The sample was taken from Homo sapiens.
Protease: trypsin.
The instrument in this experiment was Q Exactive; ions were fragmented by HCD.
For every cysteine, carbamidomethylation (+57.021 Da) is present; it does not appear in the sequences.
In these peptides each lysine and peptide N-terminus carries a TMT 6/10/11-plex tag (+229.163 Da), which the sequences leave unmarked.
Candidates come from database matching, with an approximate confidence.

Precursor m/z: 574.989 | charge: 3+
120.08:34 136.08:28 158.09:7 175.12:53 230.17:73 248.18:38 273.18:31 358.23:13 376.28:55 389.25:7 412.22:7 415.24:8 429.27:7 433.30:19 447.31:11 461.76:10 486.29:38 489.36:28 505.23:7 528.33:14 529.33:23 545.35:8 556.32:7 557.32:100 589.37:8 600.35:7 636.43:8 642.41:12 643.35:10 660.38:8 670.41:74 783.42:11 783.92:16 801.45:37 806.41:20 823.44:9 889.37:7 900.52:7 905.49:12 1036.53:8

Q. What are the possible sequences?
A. GAAGALMVYDITRR, almost certain

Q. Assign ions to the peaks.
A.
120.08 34 ?
136.08 28 imm Y
158.09 7 y1-NH3
175.12 53 y1
230.17 73 whole tag
248.18 38 ?
273.18 31 y4++
358.23 13 b2
376.28 55 ?
389.25 7 ?
412.22 7 y6++
415.24 8 y3-NH3
429.27 7 b3
433.30 19 ?
447.31 11 ?
461.76 10 y7++
486.29 38 b4
489.36 28 ?
505.23 7 ?
528.33 14 y4-NH3
529.33 23 a5
545.35 8 y4
556.32 7 ?
557.32 100 b5
589.37 8 ?
600.35 7 ?
636.43 8 ?
642.41 12 a6
643.35 10 y5-NH3
660.38 8 y5
670.41 74 b6
783.42 11 ?
783.92 16 ?
801.45 37 b7
806.41 20 y6-NH3
823.44 9 y6
889.37 7 ?
900.52 7 b8
905.49 12 y7-NH3
1036.53 8 y8-NH3

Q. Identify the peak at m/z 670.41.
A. m/z 670.41 represents b6, namely the first 6 residues (GAAGAL), charge 1+.

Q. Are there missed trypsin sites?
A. 1, namely after R13.

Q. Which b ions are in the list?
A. b2, b3, b4, b5, b6, b7 and b8.